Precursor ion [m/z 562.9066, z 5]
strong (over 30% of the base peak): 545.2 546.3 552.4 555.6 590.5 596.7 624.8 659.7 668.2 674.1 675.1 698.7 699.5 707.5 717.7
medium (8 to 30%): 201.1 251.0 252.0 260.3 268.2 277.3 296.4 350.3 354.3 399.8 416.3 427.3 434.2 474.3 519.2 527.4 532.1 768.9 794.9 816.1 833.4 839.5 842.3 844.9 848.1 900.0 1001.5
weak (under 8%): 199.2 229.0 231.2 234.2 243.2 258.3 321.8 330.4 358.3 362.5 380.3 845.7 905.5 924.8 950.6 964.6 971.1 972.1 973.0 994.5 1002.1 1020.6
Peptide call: EALPKEEAEKLKEQLEEVGATVEIK
ID confidence: 0.45
Alternative assignments: EALPKEEAEKLKEQLEEVGATVELK (0.45)
Observed mass: 2809.497 Da
Ions assigned for the leading candidate: b2 = 201.1, y2-NH3 = 243.2, y2 = 260.3, b3-H2O = 296.4, y7 = 717.7, y22 3+ = 833.4

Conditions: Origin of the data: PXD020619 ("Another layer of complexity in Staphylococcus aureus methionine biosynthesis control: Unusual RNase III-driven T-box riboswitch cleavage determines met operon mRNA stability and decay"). Species: Staphylococcus aureus subsp. aureus str. Newman. Recorded for this sample: strain: Newman; material: cells; medium: chemically defined medium without methionine; treatment: methionine addition after methionine deprivation; dose: 10 mM methionine. Proteins were digested with trypsin. Fragment tolerance: 0.5 m/z.